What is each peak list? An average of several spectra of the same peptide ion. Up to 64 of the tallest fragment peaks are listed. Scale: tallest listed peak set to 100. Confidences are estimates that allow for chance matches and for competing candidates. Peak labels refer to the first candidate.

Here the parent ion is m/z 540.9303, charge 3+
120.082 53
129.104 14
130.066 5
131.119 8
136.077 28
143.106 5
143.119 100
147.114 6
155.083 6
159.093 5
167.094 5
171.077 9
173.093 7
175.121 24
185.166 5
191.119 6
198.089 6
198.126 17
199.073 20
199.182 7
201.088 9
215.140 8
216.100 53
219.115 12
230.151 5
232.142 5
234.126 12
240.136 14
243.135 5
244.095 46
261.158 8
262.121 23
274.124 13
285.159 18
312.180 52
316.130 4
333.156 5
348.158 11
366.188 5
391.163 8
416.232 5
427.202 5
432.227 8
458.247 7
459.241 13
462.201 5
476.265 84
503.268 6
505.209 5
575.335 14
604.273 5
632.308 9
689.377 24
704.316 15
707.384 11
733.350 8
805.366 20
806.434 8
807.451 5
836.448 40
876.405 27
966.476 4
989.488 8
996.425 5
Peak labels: {"Imm-F": 120.082, "Imm-Y": 136.077, "a1": 143.119, "internal AT-18": 155.083, "internal AT": 173.093, "y1": 175.121, "internal FA-28": 191.119, "internal AE": 201.088, "internal EI-28": 215.140, "internal FA": 219.115, "internal EI": 243.135, "y4-18^2": 262.121, "b2": 285.159, "y2": 312.180, "internal NFA": 333.156, "internal FAE": 348.158, "b3": 432.227, "internal NFAE": 462.201, "b4": 503.268, "b5": 632.308, "y5": 704.316, "y6": 805.366, "y7": 876.405, "y8": 989.488}
Sequence: (+57.02)-LNFAEIATYNDHR (confident, 99%)
Molecular formula: C71H105N21O23
Theoretical neutral mass: 1619.7692 Da
Explained intensity: 47%
Protein match: 3-phosphoshikimate 1-carboxyvinyltransferase (aroA, P0A6D3)
Protein's organism: Escherichia coli

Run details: Sample organism: Escherichia coli. Fragmentation used: HCD.